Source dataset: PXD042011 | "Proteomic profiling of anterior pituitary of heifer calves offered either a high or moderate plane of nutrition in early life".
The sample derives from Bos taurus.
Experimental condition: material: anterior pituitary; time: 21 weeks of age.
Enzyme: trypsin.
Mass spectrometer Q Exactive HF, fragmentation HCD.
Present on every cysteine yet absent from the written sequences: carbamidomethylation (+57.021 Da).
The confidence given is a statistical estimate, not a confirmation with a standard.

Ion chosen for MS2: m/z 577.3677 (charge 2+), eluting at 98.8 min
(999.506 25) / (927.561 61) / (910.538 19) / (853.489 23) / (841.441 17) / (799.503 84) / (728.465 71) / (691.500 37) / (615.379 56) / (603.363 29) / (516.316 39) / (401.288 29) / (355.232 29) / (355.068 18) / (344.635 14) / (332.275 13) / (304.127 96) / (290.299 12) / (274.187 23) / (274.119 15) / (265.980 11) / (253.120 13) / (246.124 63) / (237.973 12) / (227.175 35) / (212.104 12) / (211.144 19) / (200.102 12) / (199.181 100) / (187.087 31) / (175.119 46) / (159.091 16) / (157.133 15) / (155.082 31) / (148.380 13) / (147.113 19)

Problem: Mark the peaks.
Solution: 175.119 -> y1, 401.288 -> y3, 516.316 -> y4, 615.379 -> y5, 728.465 -> y6, 799.503 -> y7, 927.561 -> y8, 227.175 -> b2, 355.232 -> b3, 910.538 -> y8-NH3, 199.181 -> a2, 200.102 -> int QA

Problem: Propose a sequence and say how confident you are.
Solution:
  LLQALVDLLR - confident